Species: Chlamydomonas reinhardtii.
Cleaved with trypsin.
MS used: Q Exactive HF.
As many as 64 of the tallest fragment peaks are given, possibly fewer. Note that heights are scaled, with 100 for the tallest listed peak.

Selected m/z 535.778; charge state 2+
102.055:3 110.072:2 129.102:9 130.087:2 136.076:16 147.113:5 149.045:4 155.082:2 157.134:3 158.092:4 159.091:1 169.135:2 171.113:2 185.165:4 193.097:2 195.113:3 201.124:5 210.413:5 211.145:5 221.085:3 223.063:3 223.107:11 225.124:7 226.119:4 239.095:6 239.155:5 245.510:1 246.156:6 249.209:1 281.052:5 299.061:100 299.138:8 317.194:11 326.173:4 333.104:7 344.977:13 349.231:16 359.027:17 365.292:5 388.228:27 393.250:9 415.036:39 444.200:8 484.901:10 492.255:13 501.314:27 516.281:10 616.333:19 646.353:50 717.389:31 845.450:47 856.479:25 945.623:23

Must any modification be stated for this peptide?
Yes, it is modified: cyclisation to pyroglutamate on the N-terminus.

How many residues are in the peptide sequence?
It contains 10 residues.

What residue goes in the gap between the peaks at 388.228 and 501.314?
The residue matching the gap of 113.086 is leucine or isoleucine (L/I), residue mass 113.084.

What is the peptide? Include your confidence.
[Gln->pyro-Glu]-QLETDLAAAR
Estimated confidence: 0.99

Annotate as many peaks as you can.
246.156 (y2 +AR) | 317.194 (y3 +A) | 388.228 (y4 +A) | 501.314 (y5 +L) | 717.389 (y7 +TD) | 225.124 (b2 +[Gln->pyro-Glu]-QL) | 158.092 (y1-NH3) | 326.173 (a3) | 102.055 (imm. E)

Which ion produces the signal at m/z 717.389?
Identity of m/z 717.389: y7 - the last 7 residues (TDLAAAR), charge 1+.

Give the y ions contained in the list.
y2, y3, y4, y5 and y7.

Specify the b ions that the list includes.
b2.